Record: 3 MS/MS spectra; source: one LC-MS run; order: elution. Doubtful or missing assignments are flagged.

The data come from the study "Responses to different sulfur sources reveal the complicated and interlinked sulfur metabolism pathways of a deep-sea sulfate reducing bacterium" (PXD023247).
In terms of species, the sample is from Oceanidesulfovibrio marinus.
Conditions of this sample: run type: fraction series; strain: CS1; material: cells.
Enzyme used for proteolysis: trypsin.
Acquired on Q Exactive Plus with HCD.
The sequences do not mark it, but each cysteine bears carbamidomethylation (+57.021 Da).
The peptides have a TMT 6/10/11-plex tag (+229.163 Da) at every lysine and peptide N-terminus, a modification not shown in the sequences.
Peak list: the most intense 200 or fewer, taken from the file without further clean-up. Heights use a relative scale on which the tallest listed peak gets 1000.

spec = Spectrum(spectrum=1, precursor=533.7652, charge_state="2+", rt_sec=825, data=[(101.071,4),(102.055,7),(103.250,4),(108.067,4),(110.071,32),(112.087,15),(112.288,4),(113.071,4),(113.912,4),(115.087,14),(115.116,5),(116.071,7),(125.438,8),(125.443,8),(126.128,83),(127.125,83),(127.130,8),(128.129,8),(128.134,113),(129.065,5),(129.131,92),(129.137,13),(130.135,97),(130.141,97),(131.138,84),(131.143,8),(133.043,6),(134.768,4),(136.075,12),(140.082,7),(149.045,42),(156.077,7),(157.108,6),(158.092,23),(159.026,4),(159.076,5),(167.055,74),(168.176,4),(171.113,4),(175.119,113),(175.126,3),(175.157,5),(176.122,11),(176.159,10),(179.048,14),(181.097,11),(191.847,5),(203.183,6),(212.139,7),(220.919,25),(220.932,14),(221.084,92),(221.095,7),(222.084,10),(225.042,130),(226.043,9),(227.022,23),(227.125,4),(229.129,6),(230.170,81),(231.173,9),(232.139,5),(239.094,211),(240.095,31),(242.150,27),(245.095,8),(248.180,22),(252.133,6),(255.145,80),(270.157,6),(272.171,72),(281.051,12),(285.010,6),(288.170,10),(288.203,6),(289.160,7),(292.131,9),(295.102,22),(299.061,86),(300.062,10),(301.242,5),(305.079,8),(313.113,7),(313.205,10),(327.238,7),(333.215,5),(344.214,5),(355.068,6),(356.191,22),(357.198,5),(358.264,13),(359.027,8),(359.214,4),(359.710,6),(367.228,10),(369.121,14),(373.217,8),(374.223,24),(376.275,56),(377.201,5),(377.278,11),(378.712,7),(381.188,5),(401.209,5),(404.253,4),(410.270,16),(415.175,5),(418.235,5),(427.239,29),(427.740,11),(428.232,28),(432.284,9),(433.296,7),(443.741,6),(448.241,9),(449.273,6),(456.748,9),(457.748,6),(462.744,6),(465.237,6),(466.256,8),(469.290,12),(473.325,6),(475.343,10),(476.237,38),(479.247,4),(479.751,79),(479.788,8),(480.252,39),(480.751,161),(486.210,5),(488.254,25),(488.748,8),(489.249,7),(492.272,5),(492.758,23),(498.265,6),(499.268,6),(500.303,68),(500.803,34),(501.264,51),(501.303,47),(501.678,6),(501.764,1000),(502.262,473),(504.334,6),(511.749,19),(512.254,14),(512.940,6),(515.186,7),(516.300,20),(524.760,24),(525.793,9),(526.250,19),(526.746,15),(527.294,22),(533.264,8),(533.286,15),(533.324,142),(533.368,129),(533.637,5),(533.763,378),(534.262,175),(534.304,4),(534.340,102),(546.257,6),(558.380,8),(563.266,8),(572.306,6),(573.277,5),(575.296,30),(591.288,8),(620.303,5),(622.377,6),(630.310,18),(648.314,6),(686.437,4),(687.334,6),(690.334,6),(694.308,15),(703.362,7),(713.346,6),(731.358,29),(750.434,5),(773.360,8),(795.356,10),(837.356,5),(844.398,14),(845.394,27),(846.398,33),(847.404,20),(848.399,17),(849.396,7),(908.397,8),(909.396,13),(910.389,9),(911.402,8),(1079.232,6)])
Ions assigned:
175.119,y1 +R
272.171,y2 +P
373.217,y3 +T
575.296,y5 +AM
690.334,y6 +D
377.201,b1 +M[Oxidation]
563.266,b3 +DA
694.308,b4 +M
795.356,b5 +T
157.108,y1-18
158.092,y1-17
255.145,y2-17
356.191,y3-17
428.232,b2-64
499.268,b3-64
630.310,b4-64
731.358,b5-64
501.764,parent-64^2
524.760,parent-18^2
533.763,parent^2
112.087,imm(R-17)
230.170,cleaved tag
126.128,reporter ion
127.125,reporter ion
127.130,reporter ion
128.129,reporter ion
128.134,reporter ion
129.131,reporter ion
129.137,reporter ion
130.135,reporter ion
130.141,reporter ion
131.138,reporter ion
131.143,reporter ion
176.122,y1 isotope
231.173,cleaved tag isotope
357.198,y3-17 isotope
502.262,parent-64^2 isotope
534.262,parent^2 isotope
Interpretation: M[Oxidation]DAMTPR (confidence 0.50) or MDAM[Oxidation]TPR (confidence 0.25)
Positional isomers that this scan does not fully resolve.
Observed mass: 1065.516 Da

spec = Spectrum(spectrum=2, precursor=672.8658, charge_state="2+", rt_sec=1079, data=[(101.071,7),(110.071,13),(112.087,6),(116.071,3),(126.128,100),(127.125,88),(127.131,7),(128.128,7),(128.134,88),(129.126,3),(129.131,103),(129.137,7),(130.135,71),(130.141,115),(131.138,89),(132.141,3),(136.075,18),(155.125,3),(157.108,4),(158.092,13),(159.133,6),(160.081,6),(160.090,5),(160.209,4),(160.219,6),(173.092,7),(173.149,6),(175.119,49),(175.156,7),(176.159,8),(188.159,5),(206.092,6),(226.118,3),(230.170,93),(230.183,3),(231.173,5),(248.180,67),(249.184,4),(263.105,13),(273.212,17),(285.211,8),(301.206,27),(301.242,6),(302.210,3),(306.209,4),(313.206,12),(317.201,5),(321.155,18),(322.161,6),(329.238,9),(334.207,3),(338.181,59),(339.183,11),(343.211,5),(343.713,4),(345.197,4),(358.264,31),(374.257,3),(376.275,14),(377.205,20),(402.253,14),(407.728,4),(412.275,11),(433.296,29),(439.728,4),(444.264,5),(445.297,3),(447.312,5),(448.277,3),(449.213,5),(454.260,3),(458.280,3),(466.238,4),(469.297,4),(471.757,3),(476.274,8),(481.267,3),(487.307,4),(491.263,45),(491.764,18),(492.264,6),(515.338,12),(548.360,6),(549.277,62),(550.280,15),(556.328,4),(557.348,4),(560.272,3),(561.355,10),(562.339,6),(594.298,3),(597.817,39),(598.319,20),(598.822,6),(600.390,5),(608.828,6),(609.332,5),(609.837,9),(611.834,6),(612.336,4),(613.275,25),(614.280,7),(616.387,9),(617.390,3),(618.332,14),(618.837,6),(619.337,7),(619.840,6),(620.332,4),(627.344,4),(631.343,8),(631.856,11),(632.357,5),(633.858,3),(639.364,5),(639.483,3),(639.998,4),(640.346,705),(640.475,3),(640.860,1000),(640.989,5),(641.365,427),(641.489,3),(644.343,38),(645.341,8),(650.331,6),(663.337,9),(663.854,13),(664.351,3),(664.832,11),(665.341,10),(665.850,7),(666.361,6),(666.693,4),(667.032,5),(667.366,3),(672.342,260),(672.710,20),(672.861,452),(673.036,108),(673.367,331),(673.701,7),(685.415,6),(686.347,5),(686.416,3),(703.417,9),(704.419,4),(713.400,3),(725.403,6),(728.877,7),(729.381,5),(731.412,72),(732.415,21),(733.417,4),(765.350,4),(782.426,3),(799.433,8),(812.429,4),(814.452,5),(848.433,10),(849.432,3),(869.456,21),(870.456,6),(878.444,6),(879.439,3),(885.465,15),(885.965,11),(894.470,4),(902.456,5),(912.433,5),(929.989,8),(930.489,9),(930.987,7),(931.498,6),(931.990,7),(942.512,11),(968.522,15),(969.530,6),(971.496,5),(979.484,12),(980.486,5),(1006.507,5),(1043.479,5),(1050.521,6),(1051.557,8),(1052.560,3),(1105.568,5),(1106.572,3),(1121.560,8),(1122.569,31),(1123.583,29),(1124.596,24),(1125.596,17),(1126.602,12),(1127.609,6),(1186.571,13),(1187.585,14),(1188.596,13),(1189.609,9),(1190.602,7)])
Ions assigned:
376.275,y1 +K
433.296,y2 +G
562.339,y3 +E
725.403,y4 +Y
812.429,y5 +S
869.456,y6 +G
968.522,y7 +V
377.205,b1 +M[Oxidation]
476.274,b2 +V
620.332,b4 +GS
912.433,b6 +YE
358.264,y1-18
412.275,b2-64
469.297,b3-64
556.328,b4-64
848.433,b6-64
448.277,a2
640.860,parent-64^2
663.854,parent-18^2
672.861,parent^2
136.075,imm(Y)
230.170,cleaved tag
126.128,reporter ion
127.125,reporter ion
127.131,reporter ion
128.128,reporter ion
128.134,reporter ion
129.126,reporter ion
129.131,reporter ion
129.137,reporter ion
130.135,reporter ion
130.141,reporter ion
131.138,reporter ion
132.141,reporter ion isotope
231.173,cleaved tag isotope
641.365,parent-64^2 isotope
664.351,parent-18^2 isotope
673.367,parent^2 isotope
849.432,b6-64 isotope
870.456,y6 isotope
969.530,y7 isotope
Interpretation: M[Oxidation]VGSYEGK (confidence 0.70)
Observed mass: 1343.717 Da

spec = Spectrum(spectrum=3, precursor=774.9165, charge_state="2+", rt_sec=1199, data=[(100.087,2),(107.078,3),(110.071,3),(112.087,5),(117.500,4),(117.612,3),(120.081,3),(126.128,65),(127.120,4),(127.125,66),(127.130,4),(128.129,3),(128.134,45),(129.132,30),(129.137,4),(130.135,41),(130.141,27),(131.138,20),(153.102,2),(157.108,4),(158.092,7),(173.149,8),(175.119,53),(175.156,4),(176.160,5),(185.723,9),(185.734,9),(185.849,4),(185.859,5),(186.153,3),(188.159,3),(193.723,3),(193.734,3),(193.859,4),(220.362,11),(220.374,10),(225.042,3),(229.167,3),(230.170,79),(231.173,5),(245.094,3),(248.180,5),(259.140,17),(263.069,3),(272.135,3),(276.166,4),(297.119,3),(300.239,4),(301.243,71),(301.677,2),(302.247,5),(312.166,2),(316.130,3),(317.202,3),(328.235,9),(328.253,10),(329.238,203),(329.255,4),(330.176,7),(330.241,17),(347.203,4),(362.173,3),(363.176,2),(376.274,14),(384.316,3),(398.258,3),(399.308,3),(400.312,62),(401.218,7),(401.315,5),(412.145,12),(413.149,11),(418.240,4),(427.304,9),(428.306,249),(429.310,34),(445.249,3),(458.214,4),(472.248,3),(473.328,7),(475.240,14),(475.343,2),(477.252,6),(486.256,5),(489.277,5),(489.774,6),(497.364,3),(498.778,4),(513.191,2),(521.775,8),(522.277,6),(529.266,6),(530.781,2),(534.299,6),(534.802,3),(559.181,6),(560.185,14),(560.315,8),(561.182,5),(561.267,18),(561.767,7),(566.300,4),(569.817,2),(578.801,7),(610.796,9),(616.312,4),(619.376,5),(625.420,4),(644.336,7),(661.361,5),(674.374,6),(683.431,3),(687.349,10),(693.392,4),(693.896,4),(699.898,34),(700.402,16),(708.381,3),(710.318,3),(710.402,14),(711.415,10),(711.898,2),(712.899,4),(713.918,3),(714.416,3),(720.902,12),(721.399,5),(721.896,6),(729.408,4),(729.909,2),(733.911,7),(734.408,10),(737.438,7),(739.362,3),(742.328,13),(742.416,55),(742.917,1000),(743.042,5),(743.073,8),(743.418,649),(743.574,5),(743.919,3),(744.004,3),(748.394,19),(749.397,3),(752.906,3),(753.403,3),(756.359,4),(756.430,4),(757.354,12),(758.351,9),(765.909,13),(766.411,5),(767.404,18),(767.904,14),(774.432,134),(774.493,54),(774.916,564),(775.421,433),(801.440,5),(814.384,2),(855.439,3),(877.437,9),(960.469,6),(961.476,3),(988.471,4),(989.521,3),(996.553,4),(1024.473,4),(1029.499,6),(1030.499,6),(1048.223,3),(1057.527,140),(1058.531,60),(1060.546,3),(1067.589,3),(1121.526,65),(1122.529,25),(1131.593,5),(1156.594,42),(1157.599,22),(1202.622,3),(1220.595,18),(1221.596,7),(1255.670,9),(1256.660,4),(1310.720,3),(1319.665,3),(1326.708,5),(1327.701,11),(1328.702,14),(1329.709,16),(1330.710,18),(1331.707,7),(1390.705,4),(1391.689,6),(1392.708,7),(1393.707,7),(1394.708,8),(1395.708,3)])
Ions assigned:
175.119,y1 +R
276.166,y2 +T
347.203,y3 +A
418.240,y4 +A
489.277,y5 +A
560.315,y6 +A
661.361,y7 +T
748.394,y8 +S
877.437,y9 +E
1024.473,y10 +M[Oxidation]
1121.526,y11 +P
561.267,y11^2
1220.595,y12 +V
610.796,y12^2
329.238,b1 +V
428.306,b2 +V
801.440,b5 +PM[Oxidation]E
989.521,b7 +ST
1060.546,b8 +A
1131.593,b9 +A
1202.622,b10 +A
157.108,y1-18
158.092,y1-17
259.140,y2-17
330.176,y3-17
401.218,y4-17
472.248,y5-17
644.336,y7-17
960.469,y10-64
1057.527,y11-64
529.266,y11-64^2
1156.594,y12-64
578.801,y12-64^2
737.438,b5-64
996.553,b8-64
1067.589,b9-64
1310.720,b12-64
301.243,a1
400.312,a2
497.364,a3
742.917,parent-64^2
765.909,parent-18^2
774.916,parent^2
112.087,imm(R-17)
230.170,cleaved tag
126.128,reporter ion
127.120,reporter ion
127.125,reporter ion
127.130,reporter ion
128.129,reporter ion
128.134,reporter ion
129.132,reporter ion
129.137,reporter ion
130.135,reporter ion
130.141,reporter ion
131.138,reporter ion
231.173,cleaved tag isotope
302.247,a1 isotope
330.241,b1 isotope
401.315,a2 isotope
429.310,b2 isotope
561.767,y11^2 isotope
743.418,parent-64^2 isotope
743.919,parent-64^2 2nd isotope
749.397,y8 isotope
766.411,parent-18^2 isotope
775.421,parent^2 isotope
961.476,y10-64 isotope
1058.531,y11-64 isotope
1122.529,y11 isotope
1157.599,y12-64 isotope
1221.596,y12 isotope
Interpretation: VVPM[Oxidation]ESTAAAATR (confidence 0.70)
Observed mass: 1547.818 Da